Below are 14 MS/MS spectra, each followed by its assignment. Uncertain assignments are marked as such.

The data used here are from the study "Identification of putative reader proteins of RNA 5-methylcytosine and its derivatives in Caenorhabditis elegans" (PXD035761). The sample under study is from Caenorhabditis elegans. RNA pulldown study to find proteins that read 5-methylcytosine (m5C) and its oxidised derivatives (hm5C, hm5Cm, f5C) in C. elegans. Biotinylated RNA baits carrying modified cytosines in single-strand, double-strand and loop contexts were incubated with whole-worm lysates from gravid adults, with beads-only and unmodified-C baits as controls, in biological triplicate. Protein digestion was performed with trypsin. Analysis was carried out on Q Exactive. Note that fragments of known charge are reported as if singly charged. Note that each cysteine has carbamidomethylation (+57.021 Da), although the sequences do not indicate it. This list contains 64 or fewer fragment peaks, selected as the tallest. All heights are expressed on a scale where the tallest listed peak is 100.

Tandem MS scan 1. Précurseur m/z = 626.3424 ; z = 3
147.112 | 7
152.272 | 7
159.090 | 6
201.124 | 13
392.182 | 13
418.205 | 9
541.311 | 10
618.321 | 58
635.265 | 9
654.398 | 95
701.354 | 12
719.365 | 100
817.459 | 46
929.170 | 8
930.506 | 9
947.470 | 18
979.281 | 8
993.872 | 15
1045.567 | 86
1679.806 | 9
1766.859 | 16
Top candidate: LRGDVLYIDITTVENR
Conf.: 99%
Alternatives: nothing close
Matched intensity: 83%
Residues the ladder does not order: L1-V5, T12-V13, E14-R16
Explained peaks:
y6 719.365
b6 654.398
b9 1045.567
y5 618.321
b7 817.459
y8 947.470
internal-TV 201.124
internal-YID 392.182
y6-H2O 701.354
b5 541.311
y3 418.205

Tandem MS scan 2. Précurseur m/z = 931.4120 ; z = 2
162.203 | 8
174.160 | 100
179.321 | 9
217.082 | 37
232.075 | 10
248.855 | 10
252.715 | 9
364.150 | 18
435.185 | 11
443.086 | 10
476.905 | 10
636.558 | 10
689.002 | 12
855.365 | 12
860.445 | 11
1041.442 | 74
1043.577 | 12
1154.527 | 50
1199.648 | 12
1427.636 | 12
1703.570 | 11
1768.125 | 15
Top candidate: SEFACILGETDEEYAK
Conf.: 90%
Alternatives: nothing close
Matched intensity: 48%
Residues the ladder does not order: S1-E2, C5-I6, G8-E9, T10-K16
Explained peaks:
y9 1041.442
y10 1154.527
b2 217.082
b3 364.150
y12 1427.636
y7 855.365
b4 435.185
internal-AC 232.075

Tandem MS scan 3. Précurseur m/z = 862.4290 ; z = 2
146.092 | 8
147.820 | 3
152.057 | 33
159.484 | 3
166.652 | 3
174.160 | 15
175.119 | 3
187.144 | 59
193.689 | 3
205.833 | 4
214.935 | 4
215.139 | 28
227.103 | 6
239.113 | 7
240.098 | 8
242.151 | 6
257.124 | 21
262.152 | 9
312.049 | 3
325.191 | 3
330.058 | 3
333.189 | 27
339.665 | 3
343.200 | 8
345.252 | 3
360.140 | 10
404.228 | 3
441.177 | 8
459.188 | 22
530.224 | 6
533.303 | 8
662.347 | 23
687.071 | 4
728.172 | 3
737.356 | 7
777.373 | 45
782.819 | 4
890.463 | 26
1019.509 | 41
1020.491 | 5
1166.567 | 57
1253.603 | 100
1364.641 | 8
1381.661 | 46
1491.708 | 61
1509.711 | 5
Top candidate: TLQQSFEIDETVASR
Conf.: 99%
Alternatives: nothing close
Matched intensity: 76%
Residues the ladder does not order: T1-L2, T11-V12
Explained peaks:
y11 1253.603
y13-H2O 1491.708
a2 187.144
y10 1166.567
y12 1381.661
y7 777.373
y9 1019.509
b2 215.139
y3 333.189
y8 890.463
y6 662.347
internal-QQ 257.124
y2 262.152
y5 533.303
y12-NH3 1364.641
b3 343.200
internal-LQ 242.151
y13 1509.711
y1 175.119
b3-H2O 325.191

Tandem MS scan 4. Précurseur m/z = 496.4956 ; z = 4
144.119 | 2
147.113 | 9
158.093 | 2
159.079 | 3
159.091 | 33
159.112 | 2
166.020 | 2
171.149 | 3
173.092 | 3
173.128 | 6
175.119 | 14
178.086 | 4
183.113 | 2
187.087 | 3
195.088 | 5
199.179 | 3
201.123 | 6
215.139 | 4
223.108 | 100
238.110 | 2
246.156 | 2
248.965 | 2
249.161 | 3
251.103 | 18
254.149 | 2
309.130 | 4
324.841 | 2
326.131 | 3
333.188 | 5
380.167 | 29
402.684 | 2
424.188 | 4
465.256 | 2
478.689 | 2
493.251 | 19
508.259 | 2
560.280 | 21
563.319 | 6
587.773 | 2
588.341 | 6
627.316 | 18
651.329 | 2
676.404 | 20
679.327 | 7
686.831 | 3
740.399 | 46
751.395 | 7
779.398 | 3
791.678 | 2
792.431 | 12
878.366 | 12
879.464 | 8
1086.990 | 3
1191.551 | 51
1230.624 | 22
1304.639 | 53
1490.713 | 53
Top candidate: HGNALWLNERECSIQR
Conf.: 90%
Alternatives: nothing close
Matched intensity: 43%
Residues the ladder does not order: H1-G2, N8-Q15
Explained peaks:
y10 1304.639
y11 1490.713
y9 1191.551
Imm-W 159.091
b4 380.167
b5 493.251
y1 175.119
b6 679.327
internal-SI-CO 173.128
internal-SI 201.123
b2 195.088
b3 309.130
a5 465.256
y1-NH3 158.093
internal-SI-H2O 183.113

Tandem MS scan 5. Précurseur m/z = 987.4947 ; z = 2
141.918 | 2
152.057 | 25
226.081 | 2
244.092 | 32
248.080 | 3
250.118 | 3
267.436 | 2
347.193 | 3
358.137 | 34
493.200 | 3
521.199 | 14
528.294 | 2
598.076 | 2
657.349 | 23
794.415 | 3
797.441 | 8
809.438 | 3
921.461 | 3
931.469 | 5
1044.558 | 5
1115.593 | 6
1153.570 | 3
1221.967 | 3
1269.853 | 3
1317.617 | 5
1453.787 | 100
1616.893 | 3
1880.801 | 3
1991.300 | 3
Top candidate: DQNYPGAIAIHHPNVAEK
Conf.: 99%
Alternatives: nothing close
Matched intensity: 76%
Residues the ladder does not order: D1-Q2, P5-I8, P13-V15, A16-K18
Explained peaks:
y14 1453.787
b3 358.137
b2 244.092
y6 657.349
b4 521.199
y10 1115.593
y8 931.469
y9 1044.558
y17-NH3++ 921.461
y3 347.193
a4 493.200
y7 794.415
b2-H2O 226.081

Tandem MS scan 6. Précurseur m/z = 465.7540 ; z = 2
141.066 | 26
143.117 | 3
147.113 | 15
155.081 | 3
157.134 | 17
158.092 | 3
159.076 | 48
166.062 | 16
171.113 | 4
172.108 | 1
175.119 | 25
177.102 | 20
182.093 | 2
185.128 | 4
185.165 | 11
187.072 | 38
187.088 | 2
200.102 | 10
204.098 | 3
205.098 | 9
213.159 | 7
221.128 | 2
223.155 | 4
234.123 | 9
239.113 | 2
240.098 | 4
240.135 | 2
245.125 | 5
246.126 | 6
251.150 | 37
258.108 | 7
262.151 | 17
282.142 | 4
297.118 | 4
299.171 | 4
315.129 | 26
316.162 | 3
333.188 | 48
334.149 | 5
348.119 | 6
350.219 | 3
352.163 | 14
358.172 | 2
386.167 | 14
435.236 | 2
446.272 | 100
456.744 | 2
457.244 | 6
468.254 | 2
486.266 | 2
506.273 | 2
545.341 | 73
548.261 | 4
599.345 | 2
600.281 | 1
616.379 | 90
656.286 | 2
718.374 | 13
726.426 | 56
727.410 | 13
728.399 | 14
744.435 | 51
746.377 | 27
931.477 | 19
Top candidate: GEQAVLASR
Conf.: 99%
Alternatives: nothing close
Matched intensity: 72%
Residues the ladder does not order: G1-E2
Explained peaks:
y4 446.272
y6 616.379
y5 545.341
y7-H2O 726.426
y7 744.435
y3 333.188
a2 159.076
b2 187.072
b3 315.129
y1 175.119
internal-LA-CO 157.134
y2 262.151
b4 386.167
y7-NH3 727.410
internal-VL-CO 185.165
internal-QA 200.102
internal-VL 213.159
internal-EQ 258.108
p-NH3++ 457.244
y2-NH3 245.125
b3-H2O 297.118
internal-LA 185.128
internal-QAV 299.171
internal-AV 171.113
internal-EQ-H2O 240.098
y1-NH3 158.092
y3-NH3 316.162
internal-AV-CO 143.117
a4 358.172
p-H2O++ 456.744
internal-QA-CO 172.108

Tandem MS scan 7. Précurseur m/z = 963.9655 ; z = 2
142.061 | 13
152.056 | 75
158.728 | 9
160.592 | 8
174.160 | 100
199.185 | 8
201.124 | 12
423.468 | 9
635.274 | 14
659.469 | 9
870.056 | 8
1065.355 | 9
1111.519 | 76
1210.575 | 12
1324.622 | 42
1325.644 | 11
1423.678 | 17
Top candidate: SLDTSVNVSFEQMNLSR
Conf.: 90%
Alternatives: nothing close
Matched intensity: 37%
Residues the ladder does not order: S1-L2, D3-S5, S9-R17
Explained peaks:
y9 1111.519
y11 1324.622
y12 1423.678
b2 201.124
y10 1210.575

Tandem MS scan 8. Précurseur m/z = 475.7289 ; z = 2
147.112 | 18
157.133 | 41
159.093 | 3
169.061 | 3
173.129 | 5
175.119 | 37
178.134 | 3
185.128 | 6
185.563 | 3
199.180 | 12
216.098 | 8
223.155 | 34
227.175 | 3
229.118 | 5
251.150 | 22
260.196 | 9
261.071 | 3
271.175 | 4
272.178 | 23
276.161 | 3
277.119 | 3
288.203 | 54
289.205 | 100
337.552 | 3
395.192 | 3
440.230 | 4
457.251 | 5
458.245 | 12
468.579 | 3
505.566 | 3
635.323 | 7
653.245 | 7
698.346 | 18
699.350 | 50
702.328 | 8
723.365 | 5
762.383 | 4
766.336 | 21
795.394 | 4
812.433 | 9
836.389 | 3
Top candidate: AILDM(ox)DEK
Conf.: 95%
Alternatives: nothing close
Matched intensity: 18%
Residues the ladder does not order: A1-I2, D4-D6
Explained peaks:
a2 157.133
y6 766.336
y1 147.112
y6-CH4SO 702.328
y5 653.245
b2 185.128
y2 276.161

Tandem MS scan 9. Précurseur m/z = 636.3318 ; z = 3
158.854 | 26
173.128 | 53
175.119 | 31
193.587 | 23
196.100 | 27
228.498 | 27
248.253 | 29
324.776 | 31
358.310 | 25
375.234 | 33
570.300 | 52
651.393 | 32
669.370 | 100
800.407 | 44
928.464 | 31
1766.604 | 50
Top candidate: RGIQDVMQEAQYLVTR
Conf.: 90%
Alternatives: nothing close
Matched intensity: 47%
Residues the ladder does not order: R1-D5, E9-L13, V14-T15
Explained peaks:
b6 669.370
b5 570.300
b7 800.407
y3 375.234
b8 928.464
y1 175.119

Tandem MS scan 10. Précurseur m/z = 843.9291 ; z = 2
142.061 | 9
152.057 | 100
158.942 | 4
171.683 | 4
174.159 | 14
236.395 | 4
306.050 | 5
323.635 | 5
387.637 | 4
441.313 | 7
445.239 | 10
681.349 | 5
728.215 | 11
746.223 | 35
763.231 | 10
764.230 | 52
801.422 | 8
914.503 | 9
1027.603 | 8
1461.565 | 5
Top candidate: ESPCSVLIWGLPGSGK
Conf.: 90%
Alternatives: nothing close
Matched intensity: 11%
Residues the ladder does not order: E1-V6, W9-L11, P12-K16
Explained peaks:
y5 445.239
y9 914.503
y10 1027.603
y8 801.422

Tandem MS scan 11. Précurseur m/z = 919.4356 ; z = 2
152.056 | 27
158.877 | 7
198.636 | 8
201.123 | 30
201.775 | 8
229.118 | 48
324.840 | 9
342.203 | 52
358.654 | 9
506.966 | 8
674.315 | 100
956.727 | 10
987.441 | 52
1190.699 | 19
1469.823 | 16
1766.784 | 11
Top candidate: DLLFFTNPTDPEWDK
Conf.: 90%
Alternatives: nothing close
Matched intensity: 68%
Residues the ladder does not order: D1-L2, F4-N7, P8-D10, P11-K15
Explained peaks:
y5 674.315
y8 987.441
b3 342.203
b2 229.118
a2 201.123

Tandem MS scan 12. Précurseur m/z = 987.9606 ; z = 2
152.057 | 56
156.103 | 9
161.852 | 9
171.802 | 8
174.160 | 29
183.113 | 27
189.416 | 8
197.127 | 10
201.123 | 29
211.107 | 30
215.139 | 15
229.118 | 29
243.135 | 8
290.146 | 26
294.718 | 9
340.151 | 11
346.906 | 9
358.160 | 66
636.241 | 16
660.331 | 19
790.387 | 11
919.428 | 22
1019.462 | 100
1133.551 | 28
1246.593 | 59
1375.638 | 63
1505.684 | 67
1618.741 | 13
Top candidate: EVEIEENLTEEQLEDR
Conf.: 90%
Alternatives: nothing close
Matched intensity: 59%
Residues the ladder does not order: E1-V2, I4-E5, N7-L8, T9-E11, Q12-E14, D15-R16
Explained peaks:
y8 1019.462
b3 358.160
y11 1375.638
y10 1246.593
b2-H2O 211.107
b2 229.118
a2 201.123
y2 290.146
y5 660.331
internal-LT 215.139
b3-H2O 340.151
internal-LT-H2O 197.127
internal-EI 243.135

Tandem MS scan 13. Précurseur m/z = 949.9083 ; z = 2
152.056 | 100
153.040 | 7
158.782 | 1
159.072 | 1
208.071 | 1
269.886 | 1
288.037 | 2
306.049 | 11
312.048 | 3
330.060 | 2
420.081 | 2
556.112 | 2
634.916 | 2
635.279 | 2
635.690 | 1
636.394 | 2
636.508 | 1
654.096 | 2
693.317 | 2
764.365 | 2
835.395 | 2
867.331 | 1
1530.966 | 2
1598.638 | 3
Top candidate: M(ox)TFSPIADESEEENGAR
Conf.: 60%
Alternatives: nothing close
Explained peaks:
b6 693.317
b7 764.365

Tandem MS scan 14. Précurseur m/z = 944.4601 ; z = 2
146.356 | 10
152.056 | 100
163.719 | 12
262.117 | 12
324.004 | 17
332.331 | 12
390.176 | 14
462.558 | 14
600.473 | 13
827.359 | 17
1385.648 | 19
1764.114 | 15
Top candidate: FNQLEAFTAEFNEISK
Conf.: 60%
Alternatives: nothing close
Explained peaks:
y12 1385.648
b3 390.176
b2 262.117